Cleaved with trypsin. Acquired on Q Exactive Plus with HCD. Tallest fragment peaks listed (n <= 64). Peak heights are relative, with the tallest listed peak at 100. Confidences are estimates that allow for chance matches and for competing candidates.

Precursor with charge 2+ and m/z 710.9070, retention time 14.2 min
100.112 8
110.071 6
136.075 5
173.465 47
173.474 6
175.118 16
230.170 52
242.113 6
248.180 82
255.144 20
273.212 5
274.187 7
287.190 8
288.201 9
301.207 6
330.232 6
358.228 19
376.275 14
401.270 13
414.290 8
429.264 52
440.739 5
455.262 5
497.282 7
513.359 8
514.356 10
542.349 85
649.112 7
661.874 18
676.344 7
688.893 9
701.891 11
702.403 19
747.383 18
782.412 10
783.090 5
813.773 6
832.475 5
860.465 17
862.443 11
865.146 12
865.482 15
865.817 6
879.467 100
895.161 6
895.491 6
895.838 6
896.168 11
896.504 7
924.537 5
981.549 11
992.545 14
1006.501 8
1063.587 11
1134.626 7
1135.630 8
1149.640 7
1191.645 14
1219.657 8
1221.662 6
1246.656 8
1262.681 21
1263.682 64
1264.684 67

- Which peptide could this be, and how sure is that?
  {"(tmt)-GAALPPSTGPAPR": "99%"}

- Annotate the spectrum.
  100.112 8 unknown
110.071 6 unknown
136.075 5 unknown
173.465 47 unknown
173.474 6 unknown
175.118 16 y1
230.170 52 tag ion
242.113 6 unknown
248.180 82 unknown
255.144 20 y2-NH3
273.212 5 unknown
274.187 7 unknown
287.190 8 b1
288.201 9 unknown
301.207 6 unknown
330.232 6 a2
358.228 19 b2
376.275 14 unknown
401.270 13 a3
414.290 8 unknown
429.264 52 b3
440.739 5 unknown
455.262 5 unknown
497.282 7 y5
513.359 8 unknown
514.356 10 a4
542.349 85 b4
649.112 7 unknown
661.874 18 unknown
676.344 7 unknown
688.893 9 unknown
701.891 11 unknown
702.403 19 unknown
747.383 18 unknown
782.412 10 y8
783.090 5 unknown
813.773 6 unknown
832.475 5 unknown
860.465 17 unknown
862.443 11 y9-NH3
865.146 12 unknown
865.482 15 unknown
865.817 6 unknown
879.467 100 y9
895.161 6 unknown
895.491 6 unknown
895.838 6 unknown
896.168 11 unknown
896.504 7 unknown
924.537 5 b8
981.549 11 b9
992.545 14 y10
1006.501 8 unknown
1063.587 11 y11
1134.626 7 y12
1135.630 8 y12 isotope
1149.640 7 b11
1191.645 14 unknown
1219.657 8 unknown
1221.662 6 unknown
1246.656 8 unknown
1262.681 21 unknown
1263.682 64 unknown
1264.684 67 unknown

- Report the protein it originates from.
  Putative microtubule binding protein (CTHT_0022150, G0S410, Chaetomium thermophilum), residues 119 to 131.

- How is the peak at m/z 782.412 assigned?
  At m/z 782.412 the ion is y8, which denotes the last 8 residues (PSTGPAPR), charge 1+.